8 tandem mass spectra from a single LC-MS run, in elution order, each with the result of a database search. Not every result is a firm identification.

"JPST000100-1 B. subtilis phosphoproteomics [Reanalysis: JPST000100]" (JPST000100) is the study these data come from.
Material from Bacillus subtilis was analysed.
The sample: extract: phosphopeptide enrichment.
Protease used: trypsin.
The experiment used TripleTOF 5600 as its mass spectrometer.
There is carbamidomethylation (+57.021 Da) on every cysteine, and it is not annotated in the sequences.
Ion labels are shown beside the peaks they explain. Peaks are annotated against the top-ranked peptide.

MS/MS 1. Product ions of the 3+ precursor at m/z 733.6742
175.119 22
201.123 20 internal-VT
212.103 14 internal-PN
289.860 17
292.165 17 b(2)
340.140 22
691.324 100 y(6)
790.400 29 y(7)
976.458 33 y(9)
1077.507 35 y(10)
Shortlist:
  YKPNMTCQVTGEVSDDNLK, highly likely
Formula: C91H147N25O34S2
Theoretical neutral mass: 2197.9984 Da
Cleavages seen: 5 of 18

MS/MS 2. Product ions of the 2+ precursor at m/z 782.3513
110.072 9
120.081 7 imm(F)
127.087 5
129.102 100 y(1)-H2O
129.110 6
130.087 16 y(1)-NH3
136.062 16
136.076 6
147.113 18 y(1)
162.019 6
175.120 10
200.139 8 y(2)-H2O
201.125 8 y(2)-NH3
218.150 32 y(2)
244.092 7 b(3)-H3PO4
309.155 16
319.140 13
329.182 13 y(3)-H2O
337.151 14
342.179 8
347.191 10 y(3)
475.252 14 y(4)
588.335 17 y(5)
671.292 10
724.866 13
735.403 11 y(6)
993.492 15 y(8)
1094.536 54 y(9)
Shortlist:
  SS[+79.9663]SKTEEFLQEAK, about even
  S[+79.9663]SSKTEEFLQEAK, less likely
  SSS[+79.9663]KTEEFLQEAK, less likely

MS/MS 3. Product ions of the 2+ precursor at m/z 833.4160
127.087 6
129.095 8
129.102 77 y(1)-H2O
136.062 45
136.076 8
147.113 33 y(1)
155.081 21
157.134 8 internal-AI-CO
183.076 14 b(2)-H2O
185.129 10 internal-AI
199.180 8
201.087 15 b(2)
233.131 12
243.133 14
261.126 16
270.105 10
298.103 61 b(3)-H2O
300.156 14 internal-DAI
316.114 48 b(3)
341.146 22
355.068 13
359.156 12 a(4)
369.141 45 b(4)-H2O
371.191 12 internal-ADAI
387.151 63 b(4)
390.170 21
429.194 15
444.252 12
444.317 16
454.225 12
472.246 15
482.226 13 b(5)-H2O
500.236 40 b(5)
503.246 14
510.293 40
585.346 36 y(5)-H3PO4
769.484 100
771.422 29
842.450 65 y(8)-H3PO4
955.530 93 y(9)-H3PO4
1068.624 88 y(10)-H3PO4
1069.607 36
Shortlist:
  EADAIIIAADRS[+79.9663]VNK, almost certain
Formula: C67H117N20O27P
Theoretical neutral mass: 1664.8135 Da
Cleavages seen: 5 of 14

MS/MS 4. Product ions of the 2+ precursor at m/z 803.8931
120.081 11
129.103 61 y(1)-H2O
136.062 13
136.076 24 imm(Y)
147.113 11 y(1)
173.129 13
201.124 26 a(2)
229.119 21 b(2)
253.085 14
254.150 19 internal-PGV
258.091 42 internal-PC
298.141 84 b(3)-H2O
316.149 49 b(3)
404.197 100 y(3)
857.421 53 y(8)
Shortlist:
  DLSLAYSPGVAEPCK, highly likely
Formula: C70H111N17O24S
Theoretical neutral mass: 1605.7709 Da
Cleavages seen: 5 of 14

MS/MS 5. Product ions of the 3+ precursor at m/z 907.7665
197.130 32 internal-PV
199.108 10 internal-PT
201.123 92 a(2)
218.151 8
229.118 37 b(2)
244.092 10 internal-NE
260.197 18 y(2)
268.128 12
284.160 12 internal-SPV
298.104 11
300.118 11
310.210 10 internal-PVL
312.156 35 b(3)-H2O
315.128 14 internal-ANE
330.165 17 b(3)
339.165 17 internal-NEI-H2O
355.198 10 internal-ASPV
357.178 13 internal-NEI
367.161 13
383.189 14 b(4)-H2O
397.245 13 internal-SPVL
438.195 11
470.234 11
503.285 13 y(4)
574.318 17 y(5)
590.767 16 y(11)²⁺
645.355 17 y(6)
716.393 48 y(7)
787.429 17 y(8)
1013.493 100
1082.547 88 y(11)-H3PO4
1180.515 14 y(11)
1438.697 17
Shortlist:
  DITASPVLSETAPTSAPS[+79.9663]EAAAANEIK, highly likely
Formula: C112H186N29O47P
Theoretical neutral mass: 2720.2794 Da
Cleavages seen: 9 of 26

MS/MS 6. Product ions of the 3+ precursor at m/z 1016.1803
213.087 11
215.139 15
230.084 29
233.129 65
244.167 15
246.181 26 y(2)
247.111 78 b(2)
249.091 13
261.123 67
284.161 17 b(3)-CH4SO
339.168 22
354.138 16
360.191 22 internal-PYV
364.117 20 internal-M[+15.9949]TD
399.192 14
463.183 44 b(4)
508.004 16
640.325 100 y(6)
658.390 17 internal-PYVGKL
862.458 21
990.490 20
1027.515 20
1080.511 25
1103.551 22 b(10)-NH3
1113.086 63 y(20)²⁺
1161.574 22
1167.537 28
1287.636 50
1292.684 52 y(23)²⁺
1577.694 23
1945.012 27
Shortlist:
  VM[+15.9949]TDPYVGKLTFFRVYSGTLDSGSYVK, about even

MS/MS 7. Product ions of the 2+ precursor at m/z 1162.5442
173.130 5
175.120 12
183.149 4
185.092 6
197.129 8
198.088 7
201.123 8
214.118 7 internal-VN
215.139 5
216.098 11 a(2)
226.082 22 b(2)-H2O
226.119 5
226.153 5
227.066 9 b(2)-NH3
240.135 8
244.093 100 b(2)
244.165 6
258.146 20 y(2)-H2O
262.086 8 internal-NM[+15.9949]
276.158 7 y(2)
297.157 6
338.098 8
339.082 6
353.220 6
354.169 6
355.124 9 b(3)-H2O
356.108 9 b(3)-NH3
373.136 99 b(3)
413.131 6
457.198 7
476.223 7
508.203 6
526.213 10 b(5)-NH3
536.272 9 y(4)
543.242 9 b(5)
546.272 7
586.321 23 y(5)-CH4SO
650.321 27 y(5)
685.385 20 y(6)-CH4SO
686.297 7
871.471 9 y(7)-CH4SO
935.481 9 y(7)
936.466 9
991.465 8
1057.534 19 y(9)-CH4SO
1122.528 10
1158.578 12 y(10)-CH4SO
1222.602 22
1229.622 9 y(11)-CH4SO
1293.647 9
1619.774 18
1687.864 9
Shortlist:
  NEEIGVGFNAATGEWVNM[+15.9949]IEK, highly likely
Formula: C101H154N26O35S
Theoretical neutral mass: 2323.0791 Da
Cleavages seen: 7 of 20

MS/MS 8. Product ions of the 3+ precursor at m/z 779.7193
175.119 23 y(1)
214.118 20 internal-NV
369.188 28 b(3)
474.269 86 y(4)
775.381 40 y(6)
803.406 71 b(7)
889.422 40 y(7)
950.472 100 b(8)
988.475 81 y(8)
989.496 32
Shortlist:
  RPDYISAFWNVVNWDEVAR, highly likely
Formula: C108H153N29O30
Theoretical neutral mass: 2336.1338 Da
Cleavages seen: 8 of 18